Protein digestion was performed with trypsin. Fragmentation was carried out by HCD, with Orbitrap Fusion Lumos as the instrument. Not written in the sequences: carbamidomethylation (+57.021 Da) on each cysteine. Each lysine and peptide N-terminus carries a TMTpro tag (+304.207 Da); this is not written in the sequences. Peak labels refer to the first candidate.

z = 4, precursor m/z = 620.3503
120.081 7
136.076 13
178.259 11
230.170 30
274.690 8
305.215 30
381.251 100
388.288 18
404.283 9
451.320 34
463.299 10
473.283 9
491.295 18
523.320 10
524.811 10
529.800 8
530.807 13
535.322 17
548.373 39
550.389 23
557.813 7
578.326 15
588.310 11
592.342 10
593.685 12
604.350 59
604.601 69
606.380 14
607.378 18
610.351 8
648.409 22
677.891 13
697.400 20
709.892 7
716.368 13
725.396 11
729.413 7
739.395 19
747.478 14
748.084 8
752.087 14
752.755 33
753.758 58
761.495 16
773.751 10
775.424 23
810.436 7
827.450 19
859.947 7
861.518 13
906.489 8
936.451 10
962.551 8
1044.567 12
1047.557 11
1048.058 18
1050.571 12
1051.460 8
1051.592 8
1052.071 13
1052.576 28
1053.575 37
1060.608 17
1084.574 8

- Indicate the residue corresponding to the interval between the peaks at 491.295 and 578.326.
  Gap 87.031: serine (S), residue mass 87.032.

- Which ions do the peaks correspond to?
  451.32 [y(1) +K] | 548.37 [y(2) +P] | 274.69 [y(2)^2] | 761.50 [y(4) +GR] | 381.25 [y(4)^2] | 1060.61 [y(7) +PSD] | 530.81 [y(7)^2] | 491.30 [b(1) +W] | 578.33 [b(2) +S] | 725.40 [b(3) +F] | 709.89 [b(6)^2 +M[Oxidation]NK] | 463.30 [a(1)] | 697.40 [a(3)] | 604.35 [parent-CH4SO^4] | 120.08 [immonium F] | 305.22 [cleaved tag] | 604.60 [parent-CH4SO^4 iso1]

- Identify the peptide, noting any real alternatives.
  WSFM[Oxidation]NKPSDGRPK (prob. 99%)